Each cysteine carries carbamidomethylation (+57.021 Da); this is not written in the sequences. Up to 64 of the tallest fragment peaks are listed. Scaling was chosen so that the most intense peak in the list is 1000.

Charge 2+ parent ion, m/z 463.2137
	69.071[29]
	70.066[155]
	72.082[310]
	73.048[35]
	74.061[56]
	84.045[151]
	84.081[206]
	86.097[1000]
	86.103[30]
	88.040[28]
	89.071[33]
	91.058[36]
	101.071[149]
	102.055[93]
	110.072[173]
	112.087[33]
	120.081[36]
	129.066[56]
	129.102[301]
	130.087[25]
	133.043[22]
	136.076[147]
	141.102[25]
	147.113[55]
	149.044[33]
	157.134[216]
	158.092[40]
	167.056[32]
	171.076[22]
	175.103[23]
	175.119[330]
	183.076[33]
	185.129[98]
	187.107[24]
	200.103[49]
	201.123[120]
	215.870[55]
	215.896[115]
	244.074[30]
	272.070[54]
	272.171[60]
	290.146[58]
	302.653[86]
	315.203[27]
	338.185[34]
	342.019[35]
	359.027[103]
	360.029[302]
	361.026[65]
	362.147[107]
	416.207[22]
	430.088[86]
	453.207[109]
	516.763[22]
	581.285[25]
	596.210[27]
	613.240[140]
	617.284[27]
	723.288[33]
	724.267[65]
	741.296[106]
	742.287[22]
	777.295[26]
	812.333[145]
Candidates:
* IAQCYDR, 99%
Theoretical neutral mass: 924.4124 Da | Mass error: +0.5 ppm | Intensity explained: 49% | Measured neutral mass: 924.413 Da
Annotation:
84.05  imm. Q-NH3
86.10  imm. L/I
88.04  imm. D
101.07  imm. Q
112.09  imm. R-NH3
133.04  imm. C(cam)
136.08  imm. Y
157.13  a2
158.09  y1-NH3
175.12  y1
185.13  b2
200.10  internal AQ
290.15  y2
362.15  y5-H2O^2
453.21  y3
596.21  y4-NH3
613.24  y4
723.29  y5-H2O
724.27  y5-NH3
741.30  y5
812.33  y6

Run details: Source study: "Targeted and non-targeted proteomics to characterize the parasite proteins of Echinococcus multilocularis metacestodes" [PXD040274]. Organism of origin: Echinococcus multilocularis. Sample conditions: material: metacestode vesicle tissue; method: nanoLC C18, Q Exactive, data-dependent label-free. Protein digestion was performed with trypsin. Dissociation method: HCD.